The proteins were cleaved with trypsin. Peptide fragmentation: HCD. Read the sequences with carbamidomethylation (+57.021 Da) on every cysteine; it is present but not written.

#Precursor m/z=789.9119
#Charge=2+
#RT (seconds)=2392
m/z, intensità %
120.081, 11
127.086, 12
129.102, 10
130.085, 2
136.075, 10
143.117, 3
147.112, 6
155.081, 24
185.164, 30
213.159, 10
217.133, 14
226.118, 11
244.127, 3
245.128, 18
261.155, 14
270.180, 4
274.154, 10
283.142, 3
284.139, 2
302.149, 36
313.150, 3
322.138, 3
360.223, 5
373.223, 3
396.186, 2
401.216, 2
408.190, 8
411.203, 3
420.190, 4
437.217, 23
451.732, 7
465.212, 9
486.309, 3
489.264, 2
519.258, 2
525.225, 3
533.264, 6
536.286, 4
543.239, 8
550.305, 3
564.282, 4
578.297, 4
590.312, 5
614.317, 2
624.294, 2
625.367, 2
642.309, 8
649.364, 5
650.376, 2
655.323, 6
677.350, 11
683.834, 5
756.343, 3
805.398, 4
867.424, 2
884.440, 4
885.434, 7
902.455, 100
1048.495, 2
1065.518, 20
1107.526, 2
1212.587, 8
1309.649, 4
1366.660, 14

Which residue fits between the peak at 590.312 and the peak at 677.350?
The residue matching the gap of 87.038 is serine (S), residue mass 87.032.

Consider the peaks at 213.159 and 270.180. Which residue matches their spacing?
Gap of 57.021 observed, consistent with residue mass 57.021 for glycine (G).

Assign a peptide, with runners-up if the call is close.
LVGPFYPQSTEVNK
Confidence in the match: 99%

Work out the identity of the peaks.
147.112  y1
261.155  y2
360.223  y3
489.264  y4
590.312  y5
677.350  y6
805.398  y7
902.455  y8
451.732  y8++
1065.518  y9
533.264  y9++
1212.587  y10
1309.649  y11
655.323  y11++
1366.660  y12
683.834  y12++
213.159  b2
270.180  b3
129.102  y1-H2O
130.085  y1-NH3
244.127  y2-NH3
884.440  y8-H2O
1048.495  y9-NH3
185.164  a2
127.086  int. GP-CO
155.081  int. GP
217.133  int. PF-CO
226.118  int. PQ
245.128  int. PF
302.149  int. GPF
313.150  int. PQS
401.216  int. VGPF
408.190  int. PFY
465.212  int. GPFY
543.239  int. PQSTE
642.309  int. PQSTEV
120.081  imm(F)
136.075  imm(Y)

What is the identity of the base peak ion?
The peak at m/z 902.455 is assigned to y8, which represents the last 8 residues (PQSTEVNK), charge 1+.

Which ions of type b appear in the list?
b2 and b3.

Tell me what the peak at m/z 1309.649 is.
m/z 1309.649 corresponds to y11, i.e. the last 11 residues (PFYPQSTEVNK), charge 1+.